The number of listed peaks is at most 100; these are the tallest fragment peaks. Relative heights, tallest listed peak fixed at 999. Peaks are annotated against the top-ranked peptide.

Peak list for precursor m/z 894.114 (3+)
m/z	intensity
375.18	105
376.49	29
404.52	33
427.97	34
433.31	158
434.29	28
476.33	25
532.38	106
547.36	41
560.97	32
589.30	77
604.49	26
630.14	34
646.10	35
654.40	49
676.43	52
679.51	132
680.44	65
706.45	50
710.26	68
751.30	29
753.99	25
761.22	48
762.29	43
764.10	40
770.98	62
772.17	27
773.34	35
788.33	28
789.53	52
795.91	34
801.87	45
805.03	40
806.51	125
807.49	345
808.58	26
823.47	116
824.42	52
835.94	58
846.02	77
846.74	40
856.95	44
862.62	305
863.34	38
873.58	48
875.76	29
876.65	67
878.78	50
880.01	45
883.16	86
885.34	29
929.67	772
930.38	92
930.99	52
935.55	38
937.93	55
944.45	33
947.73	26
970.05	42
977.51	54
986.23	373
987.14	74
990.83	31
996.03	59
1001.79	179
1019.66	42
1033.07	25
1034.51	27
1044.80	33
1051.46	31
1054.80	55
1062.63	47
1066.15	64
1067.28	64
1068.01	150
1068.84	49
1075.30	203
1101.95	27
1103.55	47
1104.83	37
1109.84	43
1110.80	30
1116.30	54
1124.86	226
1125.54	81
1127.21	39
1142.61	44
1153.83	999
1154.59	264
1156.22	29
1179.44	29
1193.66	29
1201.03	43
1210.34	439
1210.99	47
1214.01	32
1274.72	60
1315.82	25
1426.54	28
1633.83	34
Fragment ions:
375.18: b3
433.31: y2
434.29: y2 M+1
532.38: y3
547.36: b5
679.51: y4
680.44: y4 M+1
710.26: b6
770.98: y11++
789.53: y5-H2O
807.49: y5
808.58: y5 M+1
823.47: b7
824.42: b7 M+1
929.67: y14++
935.55: y6
986.23: y15++
1001.79: b17++
1068.01: y16++
1075.30: b18++
1125.54: y17++
1153.83: y18++
1210.34: y19++
1274.72: y9
Interpretation: NFIGDYIGMEEHPELQQFVGK[+229.1629], probability 99%
Intensity explained: 54%
Bond coverage: 13 of 20
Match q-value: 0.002
Taxon: Homo sapiens
Observed mass: 2679.320 Da

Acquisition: Species: Homo sapiens. Recorded for this sample: fraction: 2. Peptides were produced with trypsin as the protease. Tandem mass spectra were obtained on Orbitrap Fusion Lumos by means of CID fragmentation. Expect fragment mass errors of up to 0.5 m/z.